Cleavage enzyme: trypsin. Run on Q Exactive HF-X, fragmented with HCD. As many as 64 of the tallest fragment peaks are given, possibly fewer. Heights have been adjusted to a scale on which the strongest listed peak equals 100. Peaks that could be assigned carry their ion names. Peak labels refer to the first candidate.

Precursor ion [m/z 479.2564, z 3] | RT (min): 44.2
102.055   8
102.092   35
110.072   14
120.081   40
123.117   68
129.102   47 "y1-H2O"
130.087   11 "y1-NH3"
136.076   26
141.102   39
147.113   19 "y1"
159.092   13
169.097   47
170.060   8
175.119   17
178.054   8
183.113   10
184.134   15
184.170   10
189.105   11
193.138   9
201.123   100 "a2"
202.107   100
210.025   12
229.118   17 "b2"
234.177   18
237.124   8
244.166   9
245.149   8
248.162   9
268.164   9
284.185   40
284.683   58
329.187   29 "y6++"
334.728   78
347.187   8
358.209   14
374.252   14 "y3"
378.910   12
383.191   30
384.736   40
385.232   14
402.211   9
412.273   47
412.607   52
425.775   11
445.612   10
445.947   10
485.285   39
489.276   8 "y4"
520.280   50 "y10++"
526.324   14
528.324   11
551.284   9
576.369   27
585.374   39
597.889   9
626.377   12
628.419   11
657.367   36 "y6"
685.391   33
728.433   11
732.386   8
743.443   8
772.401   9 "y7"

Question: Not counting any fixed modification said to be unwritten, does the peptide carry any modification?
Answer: No.

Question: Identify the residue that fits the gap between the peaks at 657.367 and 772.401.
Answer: The observed gap, 115.034, agrees with the residue mass of aspartate (D), 115.027.

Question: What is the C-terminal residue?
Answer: K (lysine).

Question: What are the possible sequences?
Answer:
#1 DIPAPAVDPADARK (prob. 0.99)

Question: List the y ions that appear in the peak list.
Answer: y1, y3, y4, y6, y7 and y10.

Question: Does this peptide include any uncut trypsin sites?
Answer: Yes, 1: after R13.